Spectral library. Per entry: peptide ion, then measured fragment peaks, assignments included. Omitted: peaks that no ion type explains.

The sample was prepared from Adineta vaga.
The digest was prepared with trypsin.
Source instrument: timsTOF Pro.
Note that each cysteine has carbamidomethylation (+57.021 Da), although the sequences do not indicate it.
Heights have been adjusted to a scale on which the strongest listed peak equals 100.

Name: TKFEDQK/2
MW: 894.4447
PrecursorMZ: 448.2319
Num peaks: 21
230.148 2 b2
257.163 4 y2-H2O
258.144 9 y2-NH3
275.170 9 y2
359.207 3 b3-H2O
373.176 3 y3-NH3
374.134 4 internal FED-H2O
390.202 6 y3
392.146 10 internal FED
501.230 12 y4-H2O
502.215 5 y4-NH3
506.265 3 b4
519.241 25 y4
621.292 3 b5
648.301 6 y5-H2O
649.283 12 y5-NH3
666.310 100 y5
732.334 4 b6-NH3
749.350 3 b6
776.391 3 y6-H2O
794.406 11 y6
Match probability: 99%

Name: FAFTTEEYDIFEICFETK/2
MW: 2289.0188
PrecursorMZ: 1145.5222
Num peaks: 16
366.181 3 b3
467.229 6 b4
524.276 5 y4
550.262 6 b5-H2O
568.277 4 b5
684.303 25 y5
697.318 3 b6
797.381 15 y6
808.350 3 b7-H2O
926.434 12 y7
989.424 6 b8
1073.497 18 y8
1104.445 4 b9
1186.582 5 y9
2071.918 10 y16
2290.033 100 precursor
Match probability: 99%

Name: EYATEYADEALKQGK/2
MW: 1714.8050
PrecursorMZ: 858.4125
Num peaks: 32
265.118 5 a2
293.113 3 b2
302.136 1 internal ATE
315.167 2 y3-NH3
332.194 1 y3
346.142 2 b3-H2O
364.149 2 b3
447.188 3 b4-H2O
460.289 5 y4
465.204 3 b4
573.373 8 y5
576.231 7 b5-H2O
594.241 8 b5
626.315 2 y11++
644.407 5 y6
712.360 9 y13++
739.297 2 b6-H2O
757.310 3 b6
773.457 6 y7
793.900 1 y14++
810.336 1 b7-H2O
888.475 8 y8
941.501 3 y9-H2O
943.360 2 b8
959.517 13 y9
1104.560 2 y10-H2O
1122.578 16 y10
1143.436 2 b10
1251.626 6 y11
1352.673 12 y12
1423.710 2 y13
1715.816 100 precursor
Match probability: 99%

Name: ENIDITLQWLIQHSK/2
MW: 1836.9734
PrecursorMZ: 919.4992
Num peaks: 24
234.145 8 y2
244.091 9 b2
339.166 8 b3-H2O
357.179 13 b3
371.206 7 y3
454.192 13 b4-H2O
472.209 26 b4
499.264 20 y4
529.276 7 internal TLQW
585.289 17 b5
612.346 21 y5
668.325 25 b6-H2O
686.338 14 b6
725.433 21 y6
781.406 19 b7-H2O
911.511 35 y7
927.479 8 b8
1021.555 10 y8-H2O
1039.567 27 y8
1152.656 28 y9
1253.698 36 y10
1366.781 7 y11
1481.816 17 y12
1837.979 100 precursor
Match probability: 99%